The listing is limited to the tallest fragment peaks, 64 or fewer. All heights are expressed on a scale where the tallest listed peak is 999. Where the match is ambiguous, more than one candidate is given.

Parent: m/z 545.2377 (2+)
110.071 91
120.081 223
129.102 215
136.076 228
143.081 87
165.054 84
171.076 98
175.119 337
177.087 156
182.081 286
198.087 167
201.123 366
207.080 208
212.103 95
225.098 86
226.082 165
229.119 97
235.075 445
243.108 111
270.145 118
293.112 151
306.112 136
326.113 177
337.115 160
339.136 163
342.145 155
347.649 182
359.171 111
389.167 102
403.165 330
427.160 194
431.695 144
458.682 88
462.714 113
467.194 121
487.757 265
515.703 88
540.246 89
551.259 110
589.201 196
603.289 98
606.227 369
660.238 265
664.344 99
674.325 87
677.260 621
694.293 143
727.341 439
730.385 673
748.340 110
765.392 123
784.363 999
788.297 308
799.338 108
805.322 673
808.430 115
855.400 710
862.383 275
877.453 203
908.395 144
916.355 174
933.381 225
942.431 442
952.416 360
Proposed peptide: M(+15.99)SAGPRYEY (confidence 99%)
Modified residues: oxidation on M1; Molecular formula: C47H68N12O16S; Bond coverage: 5 of 8; Protein match: MOB kinase activator 1A (MOB1A, Q9H8S9); Protein's organism: Homo sapiens; Order taken from the database: P5-E8
Interpreted peaks:
110.071 91 unassigned
120.081 223 unassigned
129.102 215 unassigned
136.076 228 Y immonium
143.081 87 unassigned
165.054 84 unassigned
171.076 98 b2-CH4SO+
175.119 337 unassigned
177.087 156 unassigned
182.081 286 y1+
198.087 167 unassigned
201.123 366 unassigned
207.080 208 a2+
212.103 95 unassigned
225.098 86 unassigned
226.082 165 unassigned
229.119 97 unassigned
235.075 445 b2+
243.108 111 unassigned
270.145 118 unassigned
293.112 151 y2-H2O+
306.112 136 b3+
326.113 177 unassigned
337.115 160 unassigned
339.136 163 unassigned
342.145 155 unassigned
347.649 182 unassigned
359.171 111 unassigned
389.167 102 unassigned
403.165 330 unassigned
427.160 194 unassigned
431.695 144 unassigned
458.682 88 unassigned
462.714 113 y8-H2O++
467.194 121 unassigned
487.757 265 unassigned
515.703 88 unassigned
540.246 89 unassigned
551.259 110 unassigned
589.201 196 unassigned
603.289 98 unassigned
606.227 369 unassigned
660.238 265 unassigned
664.344 99 unassigned
674.325 87 unassigned
677.260 621 unassigned
694.293 143 unassigned
727.341 439 y5+
730.385 673 unassigned
748.340 110 unassigned
765.392 123 unassigned
784.363 999 y6+
788.297 308 unassigned
799.338 108 unassigned
805.322 673 unassigned
808.430 115 unassigned
855.400 710 y7+
862.383 275 unassigned
877.453 203 unassigned
908.395 144 b8+
916.355 174 unassigned
933.381 225 unassigned
942.431 442 y8+
952.416 360 unassigned

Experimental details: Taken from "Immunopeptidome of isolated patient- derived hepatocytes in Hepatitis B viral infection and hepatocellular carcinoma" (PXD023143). Species of origin: Homo sapiens. The experiment did not involve protease digestion of the sample. For these measurements the instrument was Orbitrap Fusion Lumos and fragmentation was done by HCD.